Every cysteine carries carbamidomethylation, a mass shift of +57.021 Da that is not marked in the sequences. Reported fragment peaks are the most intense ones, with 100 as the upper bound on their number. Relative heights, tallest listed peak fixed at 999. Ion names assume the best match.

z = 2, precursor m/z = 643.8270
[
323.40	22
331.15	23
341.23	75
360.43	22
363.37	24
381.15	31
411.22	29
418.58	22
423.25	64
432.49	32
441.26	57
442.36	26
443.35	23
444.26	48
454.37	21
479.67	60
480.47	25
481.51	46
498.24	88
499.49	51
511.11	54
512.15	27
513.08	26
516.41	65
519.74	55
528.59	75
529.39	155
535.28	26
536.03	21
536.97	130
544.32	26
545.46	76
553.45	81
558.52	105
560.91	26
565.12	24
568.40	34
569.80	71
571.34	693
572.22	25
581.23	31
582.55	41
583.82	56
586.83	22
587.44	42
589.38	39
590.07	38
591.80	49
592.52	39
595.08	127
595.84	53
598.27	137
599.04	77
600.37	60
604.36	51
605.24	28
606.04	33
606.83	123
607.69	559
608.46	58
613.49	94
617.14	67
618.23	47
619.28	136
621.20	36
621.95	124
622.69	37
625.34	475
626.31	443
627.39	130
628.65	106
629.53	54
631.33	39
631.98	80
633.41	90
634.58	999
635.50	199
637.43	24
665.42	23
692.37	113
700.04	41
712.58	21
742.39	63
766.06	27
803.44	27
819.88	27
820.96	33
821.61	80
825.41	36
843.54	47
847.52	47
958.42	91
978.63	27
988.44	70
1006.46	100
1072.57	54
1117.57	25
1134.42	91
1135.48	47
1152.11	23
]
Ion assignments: 444.26 -> y3, 536.97 -> y8++, 634.58 -> precursor-H2O++, 692.37 -> y5, 742.39 -> b6, 803.44 -> y6-H2O, 825.41 -> b7-H2O, 958.42 -> y7, 988.44 -> b8-H2O, 1006.46 -> b8, 1134.42 -> b9, 1135.48 -> b9 isotope
Peptide: LTNHEFTYQK[+6.0201]
How sure: confident
PTMs: a heavy SILAC label on K10; Chemical formula: C52[13C]6H85N15O18; Mass error: -0.3 ppm; Explained intensity: 21%; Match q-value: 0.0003; Protein match: Ras GTPase-activating protein 3 (Rasa3, Q60790); Location: 605-614; Taxon: Mus musculus; Neutral mass: 1285.639 Da; Stretches of unproven order: L1-T2, H4-E5

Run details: Organism(s): Mus musculus. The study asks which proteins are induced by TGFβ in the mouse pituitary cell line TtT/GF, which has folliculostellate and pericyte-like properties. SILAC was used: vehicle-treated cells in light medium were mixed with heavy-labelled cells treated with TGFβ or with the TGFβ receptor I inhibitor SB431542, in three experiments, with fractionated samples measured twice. Experimental condition: strain: TtT/GF; material: cultured cells; silac mix: vehicle (light) and SB431542 TGFβ receptor I inhibitor (heavy); fraction: fraction 15. Proteins were digested with trypsin. Analysis was carried out on LTQ Orbitrap. Fragment m/z values are accurate only to about 0.5.